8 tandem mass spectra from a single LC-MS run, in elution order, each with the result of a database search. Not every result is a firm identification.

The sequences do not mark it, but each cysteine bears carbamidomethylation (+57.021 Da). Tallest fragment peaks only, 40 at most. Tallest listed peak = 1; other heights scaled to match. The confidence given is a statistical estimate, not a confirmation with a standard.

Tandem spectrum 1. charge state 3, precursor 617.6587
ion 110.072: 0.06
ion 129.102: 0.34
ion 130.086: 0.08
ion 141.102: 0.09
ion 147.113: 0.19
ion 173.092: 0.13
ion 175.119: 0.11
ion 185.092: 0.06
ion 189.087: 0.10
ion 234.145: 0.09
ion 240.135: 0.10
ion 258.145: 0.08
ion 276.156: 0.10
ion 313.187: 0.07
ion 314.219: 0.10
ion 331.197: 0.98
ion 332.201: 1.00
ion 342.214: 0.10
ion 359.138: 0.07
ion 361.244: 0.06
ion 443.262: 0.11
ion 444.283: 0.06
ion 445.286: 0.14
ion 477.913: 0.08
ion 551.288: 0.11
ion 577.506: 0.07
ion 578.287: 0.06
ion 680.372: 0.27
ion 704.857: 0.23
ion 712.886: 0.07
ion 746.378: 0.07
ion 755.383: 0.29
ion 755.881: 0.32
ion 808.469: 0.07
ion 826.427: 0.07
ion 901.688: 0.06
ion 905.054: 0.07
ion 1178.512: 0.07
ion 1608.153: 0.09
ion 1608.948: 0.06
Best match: K[GG]VTPSASEEKPAHVEK [90%]
Assigned peaks:
| m/z | ion |
|---|---|
| 110.072 | imm(H) |
| 129.102 | y1-H2O |
| 130.086 | y1-NH3 |
| 147.113 | y1 |
| 258.145 | y2-H2O |
| 276.156 | y2 |
| 314.219 | a2 |
| 342.214 | b2 |
| 443.262 | b3 |
| 680.372 | y6 |
| 704.857 | y13 2+ |
| 746.378 | y14-H2O 2+ |
| 755.383 | y14 2+ |
| 755.881 | y14 2+ M+1 |
| 808.469 | y7 |

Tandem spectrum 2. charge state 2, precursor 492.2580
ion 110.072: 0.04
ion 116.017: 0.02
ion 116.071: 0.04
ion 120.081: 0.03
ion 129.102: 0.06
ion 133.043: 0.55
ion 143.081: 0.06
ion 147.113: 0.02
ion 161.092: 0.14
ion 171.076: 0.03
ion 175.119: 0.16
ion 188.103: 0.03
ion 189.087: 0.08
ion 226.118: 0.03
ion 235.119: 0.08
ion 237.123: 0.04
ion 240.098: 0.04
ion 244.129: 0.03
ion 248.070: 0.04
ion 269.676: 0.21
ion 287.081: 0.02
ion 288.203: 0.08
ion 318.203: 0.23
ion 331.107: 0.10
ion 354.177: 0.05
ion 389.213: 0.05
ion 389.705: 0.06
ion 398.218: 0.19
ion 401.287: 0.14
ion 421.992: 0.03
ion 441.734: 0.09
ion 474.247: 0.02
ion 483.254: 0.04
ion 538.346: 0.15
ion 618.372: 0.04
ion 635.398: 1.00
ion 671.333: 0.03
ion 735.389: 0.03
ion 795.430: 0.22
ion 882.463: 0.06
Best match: TSCPHLLR [99%]
Assigned peaks:
| m/z | ion |
|---|---|
| 110.072 | imm(H) |
| 133.043 | imm(C(cam)) |
| 161.092 | a2 |
| 171.076 | b2-H2O |
| 175.119 | y1 |
| 189.087 | b2 |
| 235.119 | internal PH |
| 248.070 | internal SC |
| 269.676 | y4 2+ |
| 288.203 | y2 |
| 318.203 | y5 2+ |
| 331.107 | b3-H2O |
| 389.705 | y6-NH3 2+ |
| 398.218 | y6 2+ |
| 401.287 | y3 |
| 441.734 | y7 2+ |
| 483.254 | p-H2O 2+ |
| 538.346 | y4 |
| 618.372 | y5-NH3 |
| 635.398 | y5 |
| 795.430 | y6 |
| 882.463 | y7 |

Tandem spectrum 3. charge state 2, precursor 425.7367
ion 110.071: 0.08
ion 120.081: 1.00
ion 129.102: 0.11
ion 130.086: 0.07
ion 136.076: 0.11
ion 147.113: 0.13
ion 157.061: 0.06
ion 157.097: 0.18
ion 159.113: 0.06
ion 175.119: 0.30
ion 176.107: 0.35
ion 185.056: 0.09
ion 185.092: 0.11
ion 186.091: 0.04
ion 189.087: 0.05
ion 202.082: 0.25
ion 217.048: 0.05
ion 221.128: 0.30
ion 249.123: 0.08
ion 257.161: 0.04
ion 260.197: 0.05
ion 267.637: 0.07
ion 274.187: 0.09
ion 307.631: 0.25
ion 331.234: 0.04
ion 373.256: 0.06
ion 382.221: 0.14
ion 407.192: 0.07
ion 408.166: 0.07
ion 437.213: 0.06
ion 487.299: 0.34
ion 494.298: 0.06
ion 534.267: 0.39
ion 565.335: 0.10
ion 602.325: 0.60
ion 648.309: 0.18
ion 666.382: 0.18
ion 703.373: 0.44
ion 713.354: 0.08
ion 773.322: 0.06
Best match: SPTAYAIK [99%]
Assigned peaks:
| m/z | ion |
|---|---|
| 129.102 | y1-H2O |
| 130.086 | y1-NH3 |
| 136.076 | imm(Y) |
| 147.113 | y1 |
| 157.097 | a2 |
| 185.092 | b2 |
| 260.197 | y2 |
| 331.234 | y3 |
| 382.221 | y7 2+ |
| 494.298 | y4 |
| 565.335 | y5 |
| 666.382 | y6 |

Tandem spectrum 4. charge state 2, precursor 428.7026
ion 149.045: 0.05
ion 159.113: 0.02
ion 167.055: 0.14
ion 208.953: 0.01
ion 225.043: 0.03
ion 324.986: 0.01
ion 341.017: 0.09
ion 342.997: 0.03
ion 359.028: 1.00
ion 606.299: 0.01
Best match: SVGSGFM[Oxidation]R [60%]
Assigned peaks:
| m/z | ion |
|---|---|
| 159.113 | a2 |
| 606.299 | y6-CH4SO |

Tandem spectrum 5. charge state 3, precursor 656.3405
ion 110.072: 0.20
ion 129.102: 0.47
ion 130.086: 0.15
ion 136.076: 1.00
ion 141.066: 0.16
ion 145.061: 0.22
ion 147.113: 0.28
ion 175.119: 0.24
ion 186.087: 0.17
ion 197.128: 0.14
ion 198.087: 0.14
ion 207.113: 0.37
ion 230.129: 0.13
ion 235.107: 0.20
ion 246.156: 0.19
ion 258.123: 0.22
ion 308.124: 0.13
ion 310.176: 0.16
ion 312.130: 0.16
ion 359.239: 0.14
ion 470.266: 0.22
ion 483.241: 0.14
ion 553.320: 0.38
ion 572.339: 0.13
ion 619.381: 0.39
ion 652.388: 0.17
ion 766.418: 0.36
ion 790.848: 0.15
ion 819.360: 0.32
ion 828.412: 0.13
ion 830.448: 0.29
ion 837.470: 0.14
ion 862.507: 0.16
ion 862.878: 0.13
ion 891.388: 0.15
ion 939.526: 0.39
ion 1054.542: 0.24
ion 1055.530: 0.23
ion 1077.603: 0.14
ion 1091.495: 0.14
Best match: SGYQGRPVMDEKPVLYK [90%]
Assigned peaks:
| m/z | ion |
|---|---|
| 129.102 | y1-H2O |
| 130.086 | y1-NH3 |
| 136.076 | imm(Y) |
| 145.061 | b2 |
| 147.113 | y1 |
| 308.124 | b3 |
| 310.176 | y2 |
| 619.381 | y5 |
| 766.418 | y13 2+ |
| 830.448 | y14 2+ |
| 1091.495 | b10 |
Probable co-eluting peptide: GGAGSGGGSCYGCGQVGHLAR (3+, m/z 655.62): y1 175.119, b3 186.087, y2 246.156, y3 359.239, y5 553.320, y6 652.388, y8 837.470

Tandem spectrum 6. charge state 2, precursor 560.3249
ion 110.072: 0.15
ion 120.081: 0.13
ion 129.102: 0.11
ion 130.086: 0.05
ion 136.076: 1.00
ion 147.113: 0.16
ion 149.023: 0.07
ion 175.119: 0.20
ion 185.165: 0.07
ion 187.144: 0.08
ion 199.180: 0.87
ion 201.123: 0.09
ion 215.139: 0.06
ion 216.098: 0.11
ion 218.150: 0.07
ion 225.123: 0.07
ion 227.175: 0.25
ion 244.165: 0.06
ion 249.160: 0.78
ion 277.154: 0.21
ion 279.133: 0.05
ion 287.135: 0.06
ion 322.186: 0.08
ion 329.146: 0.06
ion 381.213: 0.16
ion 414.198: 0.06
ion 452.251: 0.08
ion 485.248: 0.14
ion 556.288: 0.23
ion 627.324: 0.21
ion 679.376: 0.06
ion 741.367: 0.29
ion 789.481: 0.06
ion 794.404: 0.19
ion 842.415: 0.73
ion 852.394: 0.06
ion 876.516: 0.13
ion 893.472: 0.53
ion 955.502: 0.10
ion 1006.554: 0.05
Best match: IIVDNLAYAK [99%]
Assigned peaks:
| m/z | ion |
|---|---|
| 129.102 | y1-H2O |
| 130.086 | y1-NH3 |
| 136.076 | imm(Y) |
| 147.113 | y1 |
| 199.180 | a2 |
| 201.123 | y2-NH3 |
| 218.150 | y2 |
| 227.175 | b2 |
| 329.146 | internal VDN |
| 381.213 | y3 |
| 414.198 | internal DNLA |
| 452.251 | y4 |
| 679.376 | y6 |
| 794.404 | y7 |
| 893.472 | y8 |
| 1006.554 | y9 |
Probable co-eluting peptide: YLTNAAYFR (2+, m/z 559.78): y1 175.119, b2 277.154, y2 322.186, y3 485.248, y4 556.288, y5 627.324, y6 741.367, y7 842.415, y8 955.502

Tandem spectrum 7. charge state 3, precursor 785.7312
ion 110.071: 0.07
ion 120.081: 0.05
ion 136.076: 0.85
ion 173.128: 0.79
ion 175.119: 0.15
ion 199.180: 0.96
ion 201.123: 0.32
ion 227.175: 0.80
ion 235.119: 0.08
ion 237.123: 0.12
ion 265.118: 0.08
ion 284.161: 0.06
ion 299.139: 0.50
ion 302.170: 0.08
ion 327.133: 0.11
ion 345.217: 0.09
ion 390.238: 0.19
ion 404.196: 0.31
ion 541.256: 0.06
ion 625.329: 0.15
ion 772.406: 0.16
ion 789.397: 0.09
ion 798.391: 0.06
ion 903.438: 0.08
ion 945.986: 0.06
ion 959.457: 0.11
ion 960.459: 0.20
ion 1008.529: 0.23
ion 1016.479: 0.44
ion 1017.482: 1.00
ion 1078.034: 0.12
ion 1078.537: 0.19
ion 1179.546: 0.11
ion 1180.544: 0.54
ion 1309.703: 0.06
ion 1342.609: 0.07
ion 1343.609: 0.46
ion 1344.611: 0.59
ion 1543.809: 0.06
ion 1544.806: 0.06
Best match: TVTYEAFPHSTLPLASVHPCK [90%]
Assigned peaks:
| m/z | ion |
|---|---|
| 110.071 | imm(H) |
| 120.081 | imm(F) |
| 136.076 | imm(Y) |
| 173.128 | a2 |
| 201.123 | b2 |
| 284.161 | b3-H2O |
| 302.170 | b3 |
| 404.196 | y3 |
| 541.256 | y4 |
| 772.406 | y14 2+ |
| 798.391 | y7 |
| 945.986 | y17 2+ |
| 1008.529 | y9 |
| 1078.034 | y19 2+ |
| 1078.537 | y19 2+ M+1 |
| 1309.703 | y12 |
| 1543.809 | y14 |
| 1544.806 | y14 M+1 |
Probable co-eluting peptide: LIYYGGNYSTYVR (2+, m/z 784.89): y1 175.119, b2 227.175, b3 390.238, y5 625.329, y8 959.457, y9 1016.479, y10 1179.546, y11 1342.609

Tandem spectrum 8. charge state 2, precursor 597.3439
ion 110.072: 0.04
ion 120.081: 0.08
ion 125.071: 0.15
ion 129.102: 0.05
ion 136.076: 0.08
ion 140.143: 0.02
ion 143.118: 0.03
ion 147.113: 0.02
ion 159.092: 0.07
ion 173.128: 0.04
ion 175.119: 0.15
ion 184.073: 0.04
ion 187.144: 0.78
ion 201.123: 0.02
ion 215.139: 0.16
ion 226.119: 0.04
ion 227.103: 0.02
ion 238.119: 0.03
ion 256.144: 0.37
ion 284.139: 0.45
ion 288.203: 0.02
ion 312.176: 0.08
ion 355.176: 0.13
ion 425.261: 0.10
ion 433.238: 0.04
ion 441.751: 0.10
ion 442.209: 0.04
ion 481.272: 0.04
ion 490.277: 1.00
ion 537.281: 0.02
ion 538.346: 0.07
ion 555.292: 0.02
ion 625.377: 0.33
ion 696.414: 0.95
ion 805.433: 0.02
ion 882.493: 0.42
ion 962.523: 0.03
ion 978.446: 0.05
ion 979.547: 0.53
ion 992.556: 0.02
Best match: TLPWASIIHR [99%]
Assigned peaks:
| m/z | ion |
|---|---|
| 110.072 | imm(H) |
| 159.092 | imm(W) |
| 173.128 | internal SI-CO |
| 175.119 | y1 |
| 187.144 | a2 |
| 201.123 | internal SI |
| 215.139 | b2 |
| 256.144 | internal PW-CO |
| 284.139 | internal PW |
| 312.176 | y2 |
| 355.176 | internal PWA |
| 425.261 | y3 |
| 433.238 | y7-NH3 2+ |
| 441.751 | y7 2+ |
| 442.209 | internal PWAS |
| 481.272 | y8-H2O 2+ |
| 490.277 | y8 2+ |
| 538.346 | y4 |
| 555.292 | internal PWASI |
| 625.377 | y5 |
| 696.414 | y6 |
| 962.523 | y8-NH3 |
| 979.547 | y8 |

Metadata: The sample originates from Phaffia rhodozyma. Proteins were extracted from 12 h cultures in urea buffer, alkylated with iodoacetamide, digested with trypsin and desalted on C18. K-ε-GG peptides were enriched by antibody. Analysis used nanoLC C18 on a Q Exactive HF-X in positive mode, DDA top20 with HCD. The sample: strain: CBS 6938; material: cells; time: 12 h culture; extract: K-ε-GG ubiquitin remnant peptide enrichment. Protease used: trypsin. Tandem mass spectra were obtained on Q Exactive HF-X by means of HCD fragmentation.